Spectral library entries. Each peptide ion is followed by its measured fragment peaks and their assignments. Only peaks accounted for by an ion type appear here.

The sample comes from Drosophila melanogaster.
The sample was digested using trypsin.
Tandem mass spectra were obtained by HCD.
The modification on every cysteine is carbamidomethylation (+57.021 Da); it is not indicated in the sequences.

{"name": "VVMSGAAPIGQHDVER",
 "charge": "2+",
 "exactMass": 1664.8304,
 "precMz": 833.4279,
 "peaks": [[104.054,13,"imm M"],[171.150,24,"a2"],[175.120,14,"y1"],[199.145,32,"b2"],[216.098,8,"int SGA"],[219.080,6,"int MS"],[287.136,6,"y2-NH3"],[347.139,6,"int MSGA"],[386.204,7,"y3-NH3"],[403.230,7,"y3"],[525.772,8,"y9^2"],[545.277,7,"b6"],[561.289,6,"y10^2"],[616.316,7,"b7"],[655.317,9,"y5"],[734.359,6,"y14^2"],[840.399,18,"y7"],[1050.537,100,"y9"],[1121.575,21,"y10"],[1192.609,8,"y11"],[1249.632,16,"y12"],[1336.660,21,"y13"],[1467.699,7,"y14"]]}
Posterior probability: 0.99